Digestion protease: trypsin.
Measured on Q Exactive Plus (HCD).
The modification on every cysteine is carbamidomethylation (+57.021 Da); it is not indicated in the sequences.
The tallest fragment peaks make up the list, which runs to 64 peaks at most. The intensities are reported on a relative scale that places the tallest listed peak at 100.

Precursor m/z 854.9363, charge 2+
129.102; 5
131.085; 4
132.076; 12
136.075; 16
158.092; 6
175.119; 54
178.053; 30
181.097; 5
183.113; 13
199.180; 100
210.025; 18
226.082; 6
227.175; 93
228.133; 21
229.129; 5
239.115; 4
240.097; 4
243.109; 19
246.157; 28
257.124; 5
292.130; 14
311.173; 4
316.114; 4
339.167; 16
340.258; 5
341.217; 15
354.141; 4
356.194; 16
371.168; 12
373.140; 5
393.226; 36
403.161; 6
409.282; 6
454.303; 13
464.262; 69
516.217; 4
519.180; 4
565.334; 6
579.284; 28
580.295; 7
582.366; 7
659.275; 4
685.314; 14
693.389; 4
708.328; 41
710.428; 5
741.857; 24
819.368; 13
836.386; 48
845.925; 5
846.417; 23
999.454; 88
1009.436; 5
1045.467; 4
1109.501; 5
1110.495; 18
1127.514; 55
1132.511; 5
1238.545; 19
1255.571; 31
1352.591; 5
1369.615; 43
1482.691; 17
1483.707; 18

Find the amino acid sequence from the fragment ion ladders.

Precursor record: m/z 854.9363 | charge 2+ | neutral mass 1707.858 Da.

Stepping through the y ions from the C-terminus, beginning from water plus a proton (19.018):
y1 175.119: +156.101 = R
y2 246.157: +71.038 = A
y3 393.226: +147.069 = F
y4 464.262: +71.036 = A
y5 579.284: +115.022 = D
y6 708.328: +129.044 = E
y7 836.386: +128.058 = Q
y8 999.454: +163.068 = Y
y9 1127.514: +128.060 = Q
y10 1255.571: +128.057 = Q
y11 1369.615: +114.044 = N
y12 1482.691: +113.076 = L/I
Difference between MH+ and the last y ion: 226.17 = a gap consistent with L/I + L/I

b-ion ladder, read starting at the N-terminus, from a single proton (1.007):
b2 227.175: +226.168 = a gap consistent with L/I + L/I
b3 340.258: +113.083 = L/I
b4 454.303: +114.045 = N
b5 582.366: +128.063 = Q
b6 710.428: +128.062 = Q

The steps fix [226.168]LNQQYQEDAFAR, where a mass stands for residues that they leave open. Any L could be I.

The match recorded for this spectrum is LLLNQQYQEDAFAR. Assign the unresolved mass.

The gap of 226.168 is LL, calculated 226.168.
Peptide mass: 1707.858 Da (calculated).

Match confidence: 99%
Annotated peaks: [(136.075, "immonium Y"), (158.092, "y1-NH3"), (175.119, "y1"), (199.180, "a2"), (227.175, "b2"), (228.133, "internal LN"), (229.129, "y2-NH3"), (243.109, "internal NQ"), (246.157, "y2"), (257.124, "internal QQ"), (292.130, "internal QY"), (316.114, "internal EDA"), (340.258, "b3"), (341.217, "internal LLN"), (356.194, "internal LNQ"), (371.168, "internal NQQ"), (393.226, "y3"), (454.303, "b4"), (464.262, "y4"), (565.334, "b5-NH3"), (579.284, "y5"), (582.366, "b5"), (685.314, "y11++"), (693.389, "b6-NH3"), (708.328, "y6"), (710.428, "b6"), (741.857, "y12++"), (819.368, "y7-NH3"), (836.386, "y7"), (845.925, "precursor-H2O++"), (846.417, "precursor-NH3++"), (999.454, "y8"), (1109.501, "y9-H2O"), (1110.495, "y9-NH3"), (1127.514, "y9"), (1238.545, "y10-NH3"), (1255.571, "y10"), (1352.591, "y11-NH3"), (1369.615, "y11"), (1482.691, "y12")]